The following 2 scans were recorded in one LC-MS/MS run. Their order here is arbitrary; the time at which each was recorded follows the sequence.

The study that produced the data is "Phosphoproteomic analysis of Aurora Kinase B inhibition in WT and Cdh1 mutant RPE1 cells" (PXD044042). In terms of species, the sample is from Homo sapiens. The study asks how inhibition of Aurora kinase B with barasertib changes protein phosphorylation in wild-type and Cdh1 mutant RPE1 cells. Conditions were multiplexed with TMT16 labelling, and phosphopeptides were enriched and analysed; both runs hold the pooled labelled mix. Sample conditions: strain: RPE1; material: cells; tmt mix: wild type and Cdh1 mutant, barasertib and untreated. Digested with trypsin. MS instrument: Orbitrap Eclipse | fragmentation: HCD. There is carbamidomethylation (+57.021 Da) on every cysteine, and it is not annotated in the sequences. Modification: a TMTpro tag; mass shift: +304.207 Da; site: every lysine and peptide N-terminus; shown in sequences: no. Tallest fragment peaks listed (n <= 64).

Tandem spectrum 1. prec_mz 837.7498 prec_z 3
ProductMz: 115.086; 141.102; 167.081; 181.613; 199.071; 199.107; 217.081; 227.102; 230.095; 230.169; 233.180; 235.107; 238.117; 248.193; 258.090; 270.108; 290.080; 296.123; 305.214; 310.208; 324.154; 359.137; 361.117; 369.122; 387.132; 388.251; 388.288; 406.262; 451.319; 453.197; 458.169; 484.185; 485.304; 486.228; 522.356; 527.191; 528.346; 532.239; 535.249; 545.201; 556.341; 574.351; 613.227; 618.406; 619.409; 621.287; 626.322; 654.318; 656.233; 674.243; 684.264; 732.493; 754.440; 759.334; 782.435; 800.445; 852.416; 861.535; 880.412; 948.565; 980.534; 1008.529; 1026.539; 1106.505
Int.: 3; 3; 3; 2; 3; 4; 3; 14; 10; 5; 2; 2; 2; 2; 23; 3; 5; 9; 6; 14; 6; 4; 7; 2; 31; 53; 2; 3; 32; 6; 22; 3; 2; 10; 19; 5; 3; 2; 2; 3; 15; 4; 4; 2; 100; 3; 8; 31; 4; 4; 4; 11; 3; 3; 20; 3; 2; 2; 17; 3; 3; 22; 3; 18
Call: T(+79.97)PAPEPEPCEASELPAK
ID confidence: 99%
Assignments: [(199.071, "int. SE-H2O"), (199.107, "int. PE-CO"), (217.081, "int. SE"), (227.102, "int. PE"), (230.095, "int. PC-CO"), (258.090, "int. PC"), (290.080, "int. CE"), (305.214, "whole tag"), (310.208, "y3(2+)"), (324.154, "int. PEP"), (361.117, "int. CEA"), (369.122, "int. EPC-H2O"), (387.132, "int. EPC"), (451.319, "y1"), (453.197, "int. PEPE"), (458.169, "int. PCEA"), (484.185, "int. PEPC"), (485.304, "b2-H3PO4"), (486.228, "b1"), (522.356, "y2"), (545.201, "int. PCEAS"), (556.341, "b3-H3PO4"), (613.227, "int. PEPCE"), (619.409, "y3"), (621.287, "int. PAPEPE"), (626.322, "a3"), (654.318, "b3"), (674.243, "int. PCEASE"), (684.264, "int. PEPCEA"), (732.493, "y4"), (782.435, "b5-H3PO4"), (852.416, "a5"), (861.535, "y5"), (880.412, "b5"), (948.565, "y6"), (1008.529, "b7-H3PO4"), (1106.505, "b7")]
Recorded at 48.5 min

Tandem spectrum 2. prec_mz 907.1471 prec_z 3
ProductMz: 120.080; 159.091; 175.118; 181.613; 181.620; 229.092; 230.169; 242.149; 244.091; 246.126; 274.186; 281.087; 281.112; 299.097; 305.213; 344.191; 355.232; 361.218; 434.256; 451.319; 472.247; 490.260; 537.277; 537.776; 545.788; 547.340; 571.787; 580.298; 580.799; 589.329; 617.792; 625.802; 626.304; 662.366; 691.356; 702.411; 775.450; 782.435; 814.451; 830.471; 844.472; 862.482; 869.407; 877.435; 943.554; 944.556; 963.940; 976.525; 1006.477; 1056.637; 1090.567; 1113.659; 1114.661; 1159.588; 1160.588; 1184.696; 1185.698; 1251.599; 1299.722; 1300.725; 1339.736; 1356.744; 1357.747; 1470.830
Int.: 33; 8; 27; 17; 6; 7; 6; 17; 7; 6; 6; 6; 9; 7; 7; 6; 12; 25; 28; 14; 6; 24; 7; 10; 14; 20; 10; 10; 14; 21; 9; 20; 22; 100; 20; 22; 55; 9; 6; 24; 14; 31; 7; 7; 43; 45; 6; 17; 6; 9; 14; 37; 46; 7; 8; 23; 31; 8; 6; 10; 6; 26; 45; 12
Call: ELDLSNNCLGDAGILQLVESVR
ID confidence: 99%
Assignments: [(175.118, "y1"), (229.092, "int. NN"), (242.149, "int. LQ"), (244.091, "int. GDA"), (274.186, "y2"), (305.213, "whole tag"), (344.191, "y3-NH3"), (355.232, "int. ILQ"), (361.218, "y3"), (434.256, "b1"), (472.247, "y4-H2O"), (490.260, "y4"), (547.340, "b2"), (589.329, "y5"), (662.366, "b3"), (702.411, "y6"), (775.450, "b4"), (830.471, "y7"), (844.472, "b5-H2O"), (862.482, "b5"), (943.554, "y8"), (944.556, "y8+i"), (976.525, "b6"), (1056.637, "y9"), (1090.567, "b7"), (1113.659, "y10"), (1114.661, "y10+i"), (1184.696, "y11"), (1185.698, "y11+i"), (1299.722, "y12"), (1300.725, "y12+i"), (1356.744, "y13")]
Recorded at 133.3 min